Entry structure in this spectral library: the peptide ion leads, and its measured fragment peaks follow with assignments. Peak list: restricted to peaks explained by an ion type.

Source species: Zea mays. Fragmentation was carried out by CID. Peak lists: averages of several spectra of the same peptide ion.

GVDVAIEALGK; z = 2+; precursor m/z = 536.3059
272.120 25 b3
286.134 11 int(DVA)
317.214 15 y3
343.190 9 a4
371.186 8 b4
388.250 18 y4
399.219 7 int(DVAI)
414.227 4 a5
442.221 7 b5
499.281 9 y5-H2O
517.292 33 y5
527.294 5 parent-H2O++
630.372 40 y6
701.409 100 y7
737.375 3 b8-H2O
800.476 32 y8
897.492 2 y9-H2O
915.504 66 y9
Match confidence: 0.99

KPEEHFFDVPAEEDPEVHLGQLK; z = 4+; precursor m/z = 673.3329
445.271 33 y4
507.215 23 b8-NH3++
510.788 54 y9++
515.728 100 b8++
521.259 53 y14+++
543.205 27 int(EEHF)
558.352 45 y5
565.262 33 b9++
621.291 58 b5
632.823 15 y11++
695.411 62 y6
705.310 23 b12-NH3++
732.858 25 y13++
733.362 29 y13++ 13C
768.355 23 b6
781.386 95 y14++
794.479 19 y7
923.522 15 y8
1020.570 59 y9
1030.447 53 b8
1129.514 49 b9
Match confidence: 0.99

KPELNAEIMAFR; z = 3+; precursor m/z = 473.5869
322.182 6 y2
340.177 9 int(PEL)
355.190 6 b3
393.218 36 y3
468.276 12 b4
524.256 100 y4
565.294 12 b5-NH3
582.317 26 b5
625.359 6 a6
636.325 10 b6-NH3
637.338 70 y5
653.350 52 b6
748.375 7 y6-H2O
754.402 7 a7
765.370 15 b7-NH3
766.379 19 y6
782.395 55 b7
895.479 17 b8
Match confidence: 0.99